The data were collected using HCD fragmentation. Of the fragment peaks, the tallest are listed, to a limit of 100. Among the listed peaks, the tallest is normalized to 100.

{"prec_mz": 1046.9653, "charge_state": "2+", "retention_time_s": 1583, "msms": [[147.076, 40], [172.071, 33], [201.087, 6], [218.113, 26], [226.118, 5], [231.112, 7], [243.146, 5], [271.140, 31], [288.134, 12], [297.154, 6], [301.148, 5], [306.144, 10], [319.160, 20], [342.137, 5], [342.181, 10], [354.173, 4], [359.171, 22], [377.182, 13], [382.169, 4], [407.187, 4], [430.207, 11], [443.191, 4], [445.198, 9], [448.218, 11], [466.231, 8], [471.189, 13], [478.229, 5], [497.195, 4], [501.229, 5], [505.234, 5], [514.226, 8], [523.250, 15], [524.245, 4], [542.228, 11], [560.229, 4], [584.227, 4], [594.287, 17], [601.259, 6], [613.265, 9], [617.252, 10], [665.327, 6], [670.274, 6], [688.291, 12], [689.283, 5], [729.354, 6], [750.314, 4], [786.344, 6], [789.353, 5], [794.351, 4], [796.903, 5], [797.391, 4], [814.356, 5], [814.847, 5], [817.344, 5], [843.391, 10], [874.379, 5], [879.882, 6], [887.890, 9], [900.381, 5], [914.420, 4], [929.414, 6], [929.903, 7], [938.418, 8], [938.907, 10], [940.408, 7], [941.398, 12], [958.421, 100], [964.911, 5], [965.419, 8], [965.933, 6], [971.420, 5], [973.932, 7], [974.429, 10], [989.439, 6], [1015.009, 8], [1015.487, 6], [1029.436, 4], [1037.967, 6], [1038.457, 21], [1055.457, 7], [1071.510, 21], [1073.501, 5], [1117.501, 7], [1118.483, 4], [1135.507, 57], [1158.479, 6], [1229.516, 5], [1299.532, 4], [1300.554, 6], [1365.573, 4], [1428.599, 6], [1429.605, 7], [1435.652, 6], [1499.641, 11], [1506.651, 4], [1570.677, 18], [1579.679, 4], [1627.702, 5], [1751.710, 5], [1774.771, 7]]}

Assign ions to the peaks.
147.076,y1
218.113,y2
319.160,y3
466.231,y4
523.250,y5
594.287,y6
665.327,y7
941.398,y9
1038.457,y10
1135.507,y11
172.071,b2
271.140,b3
342.181,b4
514.226,b6
601.259,b7
729.354,b8
843.391,b9
958.421,b10
1428.599,b14
1499.641,b15
750.314,b15²⁺
1570.677,b16
1627.702,b17
814.356,b17²⁺
1774.771,b18
887.890,b18²⁺
938.418,b19²⁺
973.932,b20²⁺
201.087,y2-NH3
301.148,y3-H2O
448.218,y4-H2O
505.234,y5-H2O
1071.510,y11-CH4SO
1117.501,y11-H2O
1118.483,y11-NH3
382.169,b5-NH3
497.195,b6-NH3
584.227,b7-NH3
940.408,b10-H2O
1435.652,b15-CH4SO
929.414,b19-H2O²⁺
929.903,b19-NH3²⁺
964.911,b20-H2O²⁺
965.419,b20-NH3²⁺
243.146,a3
1037.967,precursor-H2O²⁺
288.134,internal GFT-H2O
306.144,internal GFT
377.182,internal AGFT
471.189,internal PPM[Oxidation]E
542.228,internal PPM[Oxidation]EA
613.265,internal PPM[Oxidation]EAA
974.429,b20²⁺+i
1429.605,b14+i

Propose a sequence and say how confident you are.
1) GNVAGDSKNDPPM[Oxidation]EAAGFTAQ [99%]

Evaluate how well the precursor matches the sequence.
The calculated value is m/z 1046.9657, and the resulting error is -0.3 ppm.

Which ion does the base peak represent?
The annotation at m/z 958.421 is b10, which stands for the first 10 residues (GNVAGDSKND), charge 1+.

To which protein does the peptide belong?
Elongation factor 1-alpha 1 (EEF1A1, P68104), residues 323 to 343 (other genes whose proteins hold it: 1).

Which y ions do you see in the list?
y1, y2, y3, y4, y5, y6, y7, y9, y10 and y11.